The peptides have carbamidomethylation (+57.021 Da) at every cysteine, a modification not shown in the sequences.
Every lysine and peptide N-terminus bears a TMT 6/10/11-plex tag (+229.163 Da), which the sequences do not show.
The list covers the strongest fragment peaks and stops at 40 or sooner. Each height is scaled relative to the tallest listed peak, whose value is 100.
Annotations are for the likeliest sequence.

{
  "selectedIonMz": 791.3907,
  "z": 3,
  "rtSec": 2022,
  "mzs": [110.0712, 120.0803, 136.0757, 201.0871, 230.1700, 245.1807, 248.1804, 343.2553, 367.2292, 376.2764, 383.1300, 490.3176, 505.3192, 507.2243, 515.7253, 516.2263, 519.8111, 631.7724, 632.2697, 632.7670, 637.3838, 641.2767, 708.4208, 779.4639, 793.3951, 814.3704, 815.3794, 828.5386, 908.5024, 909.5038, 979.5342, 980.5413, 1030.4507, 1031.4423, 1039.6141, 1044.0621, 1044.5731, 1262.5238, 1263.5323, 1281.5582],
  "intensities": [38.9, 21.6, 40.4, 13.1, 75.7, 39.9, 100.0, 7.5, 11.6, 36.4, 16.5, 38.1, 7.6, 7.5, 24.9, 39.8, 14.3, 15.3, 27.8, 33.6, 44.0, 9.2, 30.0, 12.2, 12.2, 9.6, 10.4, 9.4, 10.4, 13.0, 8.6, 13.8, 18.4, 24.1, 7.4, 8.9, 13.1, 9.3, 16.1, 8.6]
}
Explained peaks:
376.2764	y1 +K
490.3176	y2 +N
637.3838	y3 +F
708.4208	y4 +A
779.4639	y5 +A
908.5024	y6 +E
979.5342	y7 +A
367.2292	b1 +H
814.3704	b5
1030.4507	b7 +TD
515.7253	b7++
1262.5238	b9-H2O
1263.5323	b9-NH3
631.7724	b9-H2O++
632.2697	b9-NH3++
201.0871	int AE
110.0712	imm. H
120.0803	imm. F
136.0757	imm. Y
230.1700	whole tag
632.7670	b9-NH3++ isotope
Putative peptide: HM[+15.9949]NADTDYSIAEAAFNK (confidence 0.99)
Molecular formula: C97[13C]8H160N24[15N]2O34S; Matched intensity: 60%; Backbone bonds with an ion: 10 of 16; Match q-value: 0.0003; Protein: Maltose/maltodextrin-binding periplasmic protein (malE, P0AEX9); Position in protein: 229-245; Species: Escherichia coli; Order not fixed by the main ion series: M2-D5, T6-D7, Y8-I10

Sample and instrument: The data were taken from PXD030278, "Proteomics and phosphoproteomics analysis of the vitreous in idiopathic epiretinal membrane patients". Sample source (organism): Homo sapiens. Recorded for this sample: material: vitreous humor. Protease used: trypsin. Tandem mass spectra were obtained on Orbitrap Exploris 480 by means of HCD fragmentation.